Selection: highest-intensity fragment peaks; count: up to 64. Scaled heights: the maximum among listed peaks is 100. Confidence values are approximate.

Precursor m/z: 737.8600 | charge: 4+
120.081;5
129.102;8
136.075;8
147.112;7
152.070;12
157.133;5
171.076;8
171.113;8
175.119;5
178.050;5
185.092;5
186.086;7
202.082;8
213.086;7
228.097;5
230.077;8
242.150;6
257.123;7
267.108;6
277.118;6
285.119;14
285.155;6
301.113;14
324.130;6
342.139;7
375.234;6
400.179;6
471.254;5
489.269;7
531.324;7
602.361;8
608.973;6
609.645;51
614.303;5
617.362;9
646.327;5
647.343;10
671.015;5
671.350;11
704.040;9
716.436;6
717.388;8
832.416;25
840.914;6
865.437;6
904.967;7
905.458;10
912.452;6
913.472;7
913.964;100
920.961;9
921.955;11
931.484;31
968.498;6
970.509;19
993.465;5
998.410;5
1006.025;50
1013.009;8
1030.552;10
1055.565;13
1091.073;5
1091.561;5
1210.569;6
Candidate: unidentified
Observed mass: 2947.411 Da

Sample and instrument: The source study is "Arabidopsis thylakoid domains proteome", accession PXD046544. Biological source: Arabidopsis thaliana. The protease used was trypsin. MS instrument: Q Exactive | fragmentation: HCD.